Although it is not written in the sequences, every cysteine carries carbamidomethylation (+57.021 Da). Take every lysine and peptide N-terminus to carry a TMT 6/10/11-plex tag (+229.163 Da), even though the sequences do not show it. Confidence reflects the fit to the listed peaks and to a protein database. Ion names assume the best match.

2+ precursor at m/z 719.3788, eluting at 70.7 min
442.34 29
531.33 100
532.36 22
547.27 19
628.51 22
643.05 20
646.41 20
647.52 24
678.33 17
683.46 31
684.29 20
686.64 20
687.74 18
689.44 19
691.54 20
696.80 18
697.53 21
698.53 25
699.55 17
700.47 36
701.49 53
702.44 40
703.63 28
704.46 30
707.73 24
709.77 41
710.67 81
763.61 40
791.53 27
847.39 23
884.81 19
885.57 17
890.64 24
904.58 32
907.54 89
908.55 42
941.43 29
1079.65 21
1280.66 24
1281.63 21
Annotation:
531.33	b3
532.36	b3 iso1
647.52	y6
678.33	b4
710.67	precursor-H2O^2
791.53	b5
890.64	y8-NH3
904.58	b6
907.54	y8
908.55	y8 iso1
1079.65	y10
Call: EGDFLLSSGQR
Match probability: 0.99
Alternatives: none found
Modifications: only the fixed ones
Theoretical neutral mass: 1436.7462 Da
Share of listed intensity explained: 39%
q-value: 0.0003
Neutral mass: 1436.743 Da

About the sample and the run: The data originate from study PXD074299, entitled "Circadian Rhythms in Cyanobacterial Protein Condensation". Source organism: Synechococcus elongatus PCC 7942 = FACHB-805. The sample was digested using trypsin. These are CID spectra acquired on Orbitrap Fusion Lumos. Fragment tolerance: 0.5 m/z.